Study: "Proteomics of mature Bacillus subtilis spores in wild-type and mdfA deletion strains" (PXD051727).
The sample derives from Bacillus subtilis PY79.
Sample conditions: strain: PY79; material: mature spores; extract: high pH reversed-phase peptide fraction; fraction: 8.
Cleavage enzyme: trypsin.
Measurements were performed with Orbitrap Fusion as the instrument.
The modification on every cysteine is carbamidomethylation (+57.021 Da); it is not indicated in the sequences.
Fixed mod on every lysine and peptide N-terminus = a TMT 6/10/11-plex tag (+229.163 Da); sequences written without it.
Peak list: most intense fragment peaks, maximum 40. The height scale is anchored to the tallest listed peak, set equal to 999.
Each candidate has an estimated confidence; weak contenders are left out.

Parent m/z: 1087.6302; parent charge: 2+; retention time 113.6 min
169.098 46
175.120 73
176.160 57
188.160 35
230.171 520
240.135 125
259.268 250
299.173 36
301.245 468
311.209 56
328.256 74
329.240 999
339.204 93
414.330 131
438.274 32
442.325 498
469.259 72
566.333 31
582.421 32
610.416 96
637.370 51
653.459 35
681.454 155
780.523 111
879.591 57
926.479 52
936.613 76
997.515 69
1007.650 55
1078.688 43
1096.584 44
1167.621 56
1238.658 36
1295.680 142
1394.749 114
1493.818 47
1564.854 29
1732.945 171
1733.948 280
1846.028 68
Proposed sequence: VIPAAVVGAAVAGGLTEFFR, 0.99
PTMs: only the fixed ones
Formula: C99[13C]4H165N24[15N]O26
Calculated monoisotopic mass: 2173.2462 Da
Share of listed intensity explained: 90%
Backbone bonds with an ion: 13 of 19
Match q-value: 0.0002
Explained peaks: int(PA) = 169.098 | y1 = 175.120 | whole tag = 230.171 | int(PAA) = 240.135 | int(VGAA) = 299.173 | a1 = 301.245 | b1 = 329.240 | int(PAAV) = 339.204 | a2 = 414.330 | int(PAAVV) = 438.274 | b2 = 442.325 | y3 = 469.259 | a4 = 582.421 | b4 = 610.416 | a5 = 653.459 | b5 = 681.454 | b6 = 780.523 | b7 = 879.591 | y8 = 926.479 | b8 = 936.613 | y9 = 997.515 | b9 = 1007.650 | b10 = 1078.688 | y10 = 1096.584 | y11 = 1167.621 | y12 = 1238.658 | y13 = 1295.680 | y14 = 1394.749 | y15 = 1493.818 | y16 = 1564.854 | y18 = 1732.945 | y18 isotope = 1733.948 | y19 = 1846.028